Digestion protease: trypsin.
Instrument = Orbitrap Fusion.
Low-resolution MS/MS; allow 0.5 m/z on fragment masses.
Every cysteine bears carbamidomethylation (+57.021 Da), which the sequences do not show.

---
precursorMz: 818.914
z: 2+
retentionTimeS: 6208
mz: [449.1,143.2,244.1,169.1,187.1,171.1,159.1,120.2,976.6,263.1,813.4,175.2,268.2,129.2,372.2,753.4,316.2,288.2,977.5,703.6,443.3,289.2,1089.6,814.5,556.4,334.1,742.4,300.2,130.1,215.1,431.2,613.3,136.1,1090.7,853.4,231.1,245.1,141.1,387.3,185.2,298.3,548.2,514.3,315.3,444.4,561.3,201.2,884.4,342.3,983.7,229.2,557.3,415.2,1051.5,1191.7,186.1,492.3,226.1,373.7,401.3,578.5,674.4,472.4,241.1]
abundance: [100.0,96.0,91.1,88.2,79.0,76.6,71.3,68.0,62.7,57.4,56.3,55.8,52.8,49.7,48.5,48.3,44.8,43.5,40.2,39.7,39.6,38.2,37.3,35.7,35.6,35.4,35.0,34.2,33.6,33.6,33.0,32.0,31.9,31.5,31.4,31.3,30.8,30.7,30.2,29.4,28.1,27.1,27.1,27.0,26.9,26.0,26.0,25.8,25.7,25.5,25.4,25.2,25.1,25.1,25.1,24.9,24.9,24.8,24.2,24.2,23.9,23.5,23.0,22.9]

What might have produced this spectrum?
DAFDVLYAEGLAGAPK
Probability correct: 0.99

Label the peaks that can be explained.
imm. F 120.2
y1-H2O 129.2
imm. Y 136.1
a2 159.1
b2-H2O 169.1
b2 187.1
y2-H2O 226.1
y2 244.1
y3 315.3
b3-H2O 316.2
b3 334.1
y4 372.2
b4-H2O 431.2
y5 443.3
b4 449.1
b5 548.2
y6 556.4
y7 613.3
y8 742.4
y9 813.4
y9 isotope 814.5
y10 976.6
y10 isotope 977.5
y11 1089.6
y11 isotope 1090.7